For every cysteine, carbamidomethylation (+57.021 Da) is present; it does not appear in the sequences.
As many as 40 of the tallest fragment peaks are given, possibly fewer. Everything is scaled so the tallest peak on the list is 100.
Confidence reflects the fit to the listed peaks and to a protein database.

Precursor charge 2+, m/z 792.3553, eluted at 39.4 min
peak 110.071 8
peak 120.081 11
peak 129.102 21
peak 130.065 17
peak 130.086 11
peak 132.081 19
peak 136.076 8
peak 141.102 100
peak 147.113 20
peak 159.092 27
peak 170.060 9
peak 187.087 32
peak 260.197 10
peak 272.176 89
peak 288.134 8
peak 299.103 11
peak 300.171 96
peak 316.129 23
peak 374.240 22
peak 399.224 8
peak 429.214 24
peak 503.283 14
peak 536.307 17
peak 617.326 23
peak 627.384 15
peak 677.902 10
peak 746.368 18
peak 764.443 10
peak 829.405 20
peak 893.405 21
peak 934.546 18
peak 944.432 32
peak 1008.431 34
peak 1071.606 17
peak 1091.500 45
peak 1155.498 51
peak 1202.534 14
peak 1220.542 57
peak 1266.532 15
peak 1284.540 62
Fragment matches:
147.113,y1+ +K
260.197,y2+ +I
374.240,y3+ +N
503.283,y4+ +E
617.326,y5+ +N
746.368,y6+ +E
893.405,y7+ +M[+15.9949]
1008.431,y8+ +D
1155.498,y9+ +F
1284.540,y10+ +E
300.171,b2+ +LW
429.214,b3+ +E
129.102,y1-H2O+
130.086,y1-NH3+
829.405,y7-CH4SO+
944.432,y8-CH4SO+
1091.500,y9-CH4SO+
1220.542,y10-CH4SO+
1266.532,y10-H2O+
272.176,a2+
288.134,int(WE-CO)
316.129,int(WE)
120.081,imm. F
159.092,imm. W
Sequences that fit:
1) LWEFDM[+15.9949]ENENIK: 99%
Mods: oxidation on M6
Elemental formula: C70H102N16O24S
Theoretical neutral mass: 1582.6974 Da
Error: -0.8 ppm
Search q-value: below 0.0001
Order taken from the database: L1-W2

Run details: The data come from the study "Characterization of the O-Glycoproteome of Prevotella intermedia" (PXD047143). Organism: Prevotella intermedia ATCC 25611 = DSM 20706. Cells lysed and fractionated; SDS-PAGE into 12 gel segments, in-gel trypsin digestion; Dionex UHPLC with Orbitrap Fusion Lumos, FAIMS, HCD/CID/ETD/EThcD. Conditions of this sample: strain: ATCC 25611. Digestion of the proteins employed trypsin. What were the spectra measured on? Orbitrap Fusion Lumos.